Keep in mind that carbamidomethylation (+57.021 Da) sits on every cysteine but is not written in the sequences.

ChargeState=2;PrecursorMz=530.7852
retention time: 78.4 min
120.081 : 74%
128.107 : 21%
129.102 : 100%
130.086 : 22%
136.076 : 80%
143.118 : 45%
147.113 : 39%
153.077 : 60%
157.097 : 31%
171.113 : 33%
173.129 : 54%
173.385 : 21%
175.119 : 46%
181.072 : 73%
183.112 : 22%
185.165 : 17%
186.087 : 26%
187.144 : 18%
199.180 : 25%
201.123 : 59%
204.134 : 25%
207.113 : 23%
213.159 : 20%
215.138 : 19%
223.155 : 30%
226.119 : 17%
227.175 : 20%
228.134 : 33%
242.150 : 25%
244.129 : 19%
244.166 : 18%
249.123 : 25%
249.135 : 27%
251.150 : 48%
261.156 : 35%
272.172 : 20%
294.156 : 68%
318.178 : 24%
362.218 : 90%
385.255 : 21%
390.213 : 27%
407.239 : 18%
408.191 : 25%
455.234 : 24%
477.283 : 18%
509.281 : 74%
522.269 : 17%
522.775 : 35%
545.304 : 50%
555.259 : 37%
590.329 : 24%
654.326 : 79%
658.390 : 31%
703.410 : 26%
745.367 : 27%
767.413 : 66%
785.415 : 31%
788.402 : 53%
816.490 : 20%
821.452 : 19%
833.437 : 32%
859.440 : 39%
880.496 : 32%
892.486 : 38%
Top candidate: [+43.0058]-HLIVFM[+15.9949]NK
Match confidence: fairly confident
Modifications: carbamylation on the N-terminus and oxidation on M6; Formula: C48H77N13O12S; Precursor mass error: +2.2 ppm; Bond coverage: 7 of 7; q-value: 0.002; Observed mass: 1059.556 Da; Stretches of unproven order: none
Peak identities: 129.10: y1-H2O; 654.33: y5; 120.08: Imm-F; 181.07: b1; 294.16: b2; 767.41: y6; 153.08: a1; 147.11: y1; 555.26: y4; 261.16: y2; 880.50: y7; 703.41: y6-CH4SO; 408.19: y3; 590.33: y5-CH4SO; 130.09: y1-NH3; 244.13: y2-NH3; 407.24: b3; 522.27: precursor-NH3 2+

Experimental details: Conditions of this sample: organism: human gut microbiota; material: fecal microbes (stool). The peptides result from digestion with trypsin. Setup: Orbitrap Fusion, HCD.